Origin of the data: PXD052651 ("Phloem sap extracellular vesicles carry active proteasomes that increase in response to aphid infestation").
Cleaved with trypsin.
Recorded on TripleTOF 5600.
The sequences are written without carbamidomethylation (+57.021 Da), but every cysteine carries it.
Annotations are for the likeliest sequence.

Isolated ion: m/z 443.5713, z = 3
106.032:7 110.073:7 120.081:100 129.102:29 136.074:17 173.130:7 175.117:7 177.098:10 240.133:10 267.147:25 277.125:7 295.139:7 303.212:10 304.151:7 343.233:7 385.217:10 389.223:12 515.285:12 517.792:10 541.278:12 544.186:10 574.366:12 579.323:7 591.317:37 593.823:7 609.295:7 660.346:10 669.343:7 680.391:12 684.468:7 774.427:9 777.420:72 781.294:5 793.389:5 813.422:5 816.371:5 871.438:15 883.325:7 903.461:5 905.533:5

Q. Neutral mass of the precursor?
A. Using (m/z − 1.00728) × 3, the mass is 1327.692 Da.

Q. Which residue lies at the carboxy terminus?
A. That is arginine (R).

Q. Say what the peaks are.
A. 175.117 is y1, 303.212 is y2, 579.323 is y4, 777.420 is y6, 389.223 is y6²⁺, 905.533 is y7, 517.792 is y8²⁺, 591.317 is y9²⁺, 295.139 is b2, 267.147 is a2, 120.081 is imm. F

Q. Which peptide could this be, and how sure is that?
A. FFEKPTEFKR
Confidence: very high